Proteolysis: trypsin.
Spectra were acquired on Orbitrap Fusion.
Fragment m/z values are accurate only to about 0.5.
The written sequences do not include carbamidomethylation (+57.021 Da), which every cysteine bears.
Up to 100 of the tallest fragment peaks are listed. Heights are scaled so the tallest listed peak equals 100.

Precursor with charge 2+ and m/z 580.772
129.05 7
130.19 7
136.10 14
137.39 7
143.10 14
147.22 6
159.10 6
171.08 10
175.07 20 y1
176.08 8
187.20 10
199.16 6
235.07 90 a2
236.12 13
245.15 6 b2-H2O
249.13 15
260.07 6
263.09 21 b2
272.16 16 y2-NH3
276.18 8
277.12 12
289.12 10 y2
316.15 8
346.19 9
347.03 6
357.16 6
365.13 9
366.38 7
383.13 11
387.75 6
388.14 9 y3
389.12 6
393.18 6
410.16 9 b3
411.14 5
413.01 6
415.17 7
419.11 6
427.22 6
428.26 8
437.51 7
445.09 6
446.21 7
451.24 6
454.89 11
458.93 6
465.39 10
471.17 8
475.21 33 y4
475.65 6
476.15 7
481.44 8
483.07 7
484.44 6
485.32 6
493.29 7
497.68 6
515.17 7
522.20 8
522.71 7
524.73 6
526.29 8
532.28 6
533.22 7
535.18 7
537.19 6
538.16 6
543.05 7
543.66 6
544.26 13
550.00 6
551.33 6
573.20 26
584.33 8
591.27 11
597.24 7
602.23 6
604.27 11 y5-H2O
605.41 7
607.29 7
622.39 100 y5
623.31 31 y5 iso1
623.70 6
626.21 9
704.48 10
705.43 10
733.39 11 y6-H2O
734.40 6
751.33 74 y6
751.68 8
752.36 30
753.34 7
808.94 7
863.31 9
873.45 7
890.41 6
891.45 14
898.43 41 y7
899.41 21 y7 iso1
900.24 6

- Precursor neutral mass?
  With 1.00728 as the proton mass, (m/z − 1.00728) × 2 = 1159.529 Da.

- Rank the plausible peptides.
  DFFEFSVNR, confident

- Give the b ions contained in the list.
  b2 and b3.